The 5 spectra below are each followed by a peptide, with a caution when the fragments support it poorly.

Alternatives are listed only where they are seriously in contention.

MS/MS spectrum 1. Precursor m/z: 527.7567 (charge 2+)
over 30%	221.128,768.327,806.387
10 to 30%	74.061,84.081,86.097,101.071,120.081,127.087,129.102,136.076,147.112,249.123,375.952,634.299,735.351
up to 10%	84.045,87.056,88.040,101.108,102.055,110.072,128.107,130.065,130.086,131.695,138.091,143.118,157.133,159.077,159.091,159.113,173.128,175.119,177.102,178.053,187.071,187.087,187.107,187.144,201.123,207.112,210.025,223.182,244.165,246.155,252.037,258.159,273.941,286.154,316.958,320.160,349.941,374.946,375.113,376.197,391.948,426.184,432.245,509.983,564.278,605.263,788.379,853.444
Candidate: TFATSDD(cam)LK (confidence 70%)
Fragment ions:
a1 74.061
imm K-NH3 84.081
imm L/I 86.097
imm D 88.040
imm K 101.108
imm F 120.081
y1-H2O 129.102
y1-NH3 130.086
y1 147.112
a2 221.128
b2 249.123
b3 320.160
int. SDD(cam) 375.113
y3 432.245
y5 634.299
y6 735.351
y7-H2O 788.379
y7 806.387

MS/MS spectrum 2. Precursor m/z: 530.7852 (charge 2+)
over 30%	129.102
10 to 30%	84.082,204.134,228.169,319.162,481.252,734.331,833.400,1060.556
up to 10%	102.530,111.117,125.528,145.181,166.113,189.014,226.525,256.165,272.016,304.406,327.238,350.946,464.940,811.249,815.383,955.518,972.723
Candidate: VKVTNEAN(deam)GK (confidence 95%)
Fragment ions:
imm K-NH3 84.082
y1-H2O 129.102
y2 204.134
b2 228.169
y3 319.162
b3 327.238
y9²⁺ 481.252
y7 734.331
y8-H2O 815.383
y8 833.400
precursor 1060.556

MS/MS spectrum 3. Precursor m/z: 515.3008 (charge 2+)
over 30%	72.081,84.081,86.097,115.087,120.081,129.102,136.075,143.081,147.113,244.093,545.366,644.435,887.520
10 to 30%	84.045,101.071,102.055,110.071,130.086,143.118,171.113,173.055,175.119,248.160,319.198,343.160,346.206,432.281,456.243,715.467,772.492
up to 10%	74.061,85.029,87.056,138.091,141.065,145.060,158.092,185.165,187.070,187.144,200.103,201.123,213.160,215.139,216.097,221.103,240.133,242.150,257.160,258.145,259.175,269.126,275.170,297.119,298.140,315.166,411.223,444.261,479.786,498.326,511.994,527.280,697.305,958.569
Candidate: AAN(deam)GAVIIATK (confidence 99%)
Fragment ions:
imm V 72.081
imm T 74.061
imm K-NH3 84.081
imm L/I 86.097
a2 115.087
y1-H2O 129.102
y1-NH3 130.086
b2 143.081
int. AV-CO 143.118
int. N(deam)G-CO 145.060
y1 147.113
int. AV 171.113
int. N(deam)G 173.055
int. VI-CO 185.165
int. AN(deam) 187.070
int. VI 213.160
int. AN(deam)G 244.093
y2 248.160
b4-H2O 297.119
y3 319.198
int. N(deam)GAV 343.160
y4 432.281
y9²⁺ 444.261
y10²⁺ 479.786
y5 545.366
y6 644.435
y7 715.467
y8 772.492
y9 887.520

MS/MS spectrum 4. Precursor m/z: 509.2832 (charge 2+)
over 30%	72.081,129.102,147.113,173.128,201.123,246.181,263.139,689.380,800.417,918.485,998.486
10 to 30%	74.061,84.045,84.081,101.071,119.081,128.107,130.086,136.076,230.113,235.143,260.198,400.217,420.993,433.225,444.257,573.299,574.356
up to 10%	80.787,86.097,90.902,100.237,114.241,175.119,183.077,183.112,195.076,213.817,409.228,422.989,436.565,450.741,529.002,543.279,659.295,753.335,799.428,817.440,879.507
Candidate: VTQN(deam)GKELK (confidence 99%)
Fragment ions:
imm V 72.081
imm T 74.061
imm E-H2O 84.045
imm K-NH3 84.081
imm L/I 86.097
imm Q 101.071
y1-H2O 129.102
y1-NH3 130.086
y1 147.113
a2 173.128
b2-H2O 183.112
b2 201.123
int. TQ 230.113
y2 260.198
y7-H2O²⁺ 400.217
y7²⁺ 409.228
y8-H2O²⁺ 450.741
y5 574.356
y6 689.380
y7-H2O 799.428
y7-NH3 800.417
y7 817.440
y8 918.485

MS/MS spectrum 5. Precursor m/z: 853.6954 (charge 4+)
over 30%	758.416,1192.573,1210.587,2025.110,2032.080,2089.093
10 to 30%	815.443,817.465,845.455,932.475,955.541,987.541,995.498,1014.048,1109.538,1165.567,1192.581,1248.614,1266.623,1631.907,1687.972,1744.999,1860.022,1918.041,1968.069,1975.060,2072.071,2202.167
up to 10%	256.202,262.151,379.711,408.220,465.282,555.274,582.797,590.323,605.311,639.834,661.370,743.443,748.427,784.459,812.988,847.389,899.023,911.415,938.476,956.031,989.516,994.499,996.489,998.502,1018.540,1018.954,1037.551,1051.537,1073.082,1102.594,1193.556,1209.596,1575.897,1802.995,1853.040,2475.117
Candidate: IITHPNFNGNTLDNDIM(ox)LIK(hib)LSSPATLNSR (confidence 35%)
Fragment ions:
y2 262.151
y7²⁺ 379.711
b4 465.282
y5 590.323
b11²⁺ 605.311
y6 661.370
y13²⁺ 743.443
y7 758.416
y8 845.455
y9 932.475
b9 994.499
b11-NH3 1192.573
b11 1209.596
y17 1975.060
y18-H2O 2072.071

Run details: The sample derives from Flavobacterium johnsoniae. For digestion, trypsin was used. Instrument used: Q Exactive Plus. These are deconvoluted peaks, so an ion of higher charge, the precursor included, can appear at its 1+ m/z.